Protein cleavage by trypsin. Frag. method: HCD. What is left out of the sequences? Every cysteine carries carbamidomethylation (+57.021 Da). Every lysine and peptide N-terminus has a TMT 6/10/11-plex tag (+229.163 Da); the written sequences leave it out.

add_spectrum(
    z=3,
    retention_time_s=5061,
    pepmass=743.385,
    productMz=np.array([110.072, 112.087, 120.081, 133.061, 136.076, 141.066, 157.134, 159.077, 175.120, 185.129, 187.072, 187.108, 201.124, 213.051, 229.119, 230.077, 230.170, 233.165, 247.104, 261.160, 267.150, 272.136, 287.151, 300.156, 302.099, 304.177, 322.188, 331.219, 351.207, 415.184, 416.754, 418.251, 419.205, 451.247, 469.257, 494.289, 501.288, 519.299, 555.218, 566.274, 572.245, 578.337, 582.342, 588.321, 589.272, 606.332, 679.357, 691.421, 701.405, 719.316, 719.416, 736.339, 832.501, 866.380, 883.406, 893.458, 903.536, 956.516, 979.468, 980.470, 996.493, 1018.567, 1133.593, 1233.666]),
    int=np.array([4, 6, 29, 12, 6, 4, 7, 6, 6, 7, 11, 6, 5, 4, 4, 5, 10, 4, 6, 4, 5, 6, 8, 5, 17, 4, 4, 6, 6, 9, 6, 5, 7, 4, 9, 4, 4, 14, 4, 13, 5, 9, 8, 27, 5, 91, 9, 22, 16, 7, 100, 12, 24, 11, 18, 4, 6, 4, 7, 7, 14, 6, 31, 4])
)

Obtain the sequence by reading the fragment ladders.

The precursor's neutral mass is 2227.133 Da, given m/z 743.385 and charge 3+.

For the y series, read from the C-terminus and start from water plus a proton (19.018):
y1 133.061: +114.043 = N
y2 247.104: +114.043 = N
y? 589.272: +342.168 = a gap that could be R + W
y? 736.339: +147.067 = F
y? 883.406: +147.067 = F
y? 996.493: +113.087 = L/I
Step from the last y ion to MH+: 1231.65 = residues left unassigned

b series from the N-terminal end, starting value H+ (1.007):
b1 331.219: +330.212 = T with the terminal +229.16
b2 418.251: +87.032 = S
b3 519.299: +101.048 = T
b4 606.332: +87.033 = S
b5 719.416: +113.084 = L/I
b6 832.501: +113.085 = L/I
b7 903.536: +71.035 = A
b8 1018.567: +115.031 = D
b9 1133.593: +115.026 = D

Across the two ladders, b 1133.593 to the complement of y 996.493: 99.06 = V

That gives TSTSLLADDVLFF[342.168]NN; these steps do not settle the rest. Each L may be isoleucine.

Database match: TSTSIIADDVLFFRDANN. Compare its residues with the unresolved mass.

342.168 = RDA (calculated 342.165)
The whole peptide comes to 2227.132 Da, against 2227.133 measured.

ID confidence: 99%
What each peak is: 112.087 is imm(R-NH3), 120.081 is imm(F), 133.061 is y1, 157.134 is IA-CO internal, 159.077 is AD-CO internal, 185.129 is IA internal, 187.072 is AD internal, 201.124 is SI internal, 230.077 is y2-NH3, 230.170 is whole tag, 233.165 is LF-CO internal, 247.104 is y2, 261.160 is LF internal, 272.136 is RD internal, 300.156 is IAD internal, 302.099 is ADD internal, 304.177 is FR internal, 331.219 is b1, 415.184 is IADD internal, 418.251 is b2, 419.205 is FRD internal, 451.247 is FFR internal, 501.288 is b3-H2O, 519.299 is b3, 566.274 is FFRD internal, 572.245 is y5-NH3, 578.337 is a4, 588.321 is b4-H2O, 589.272 is y5, 606.332 is b4, 691.421 is a5, 701.405 is b5-H2O, 719.316 is y6-NH3, 719.416 is b5, 736.339 is y6, 832.501 is b6, 866.380 is y7-NH3, 883.406 is y7, 903.536 is b7, 979.468 is y8-NH3, 980.470 is y8-NH3 isotope, 996.493 is y8, 1018.567 is b8, 1133.593 is b9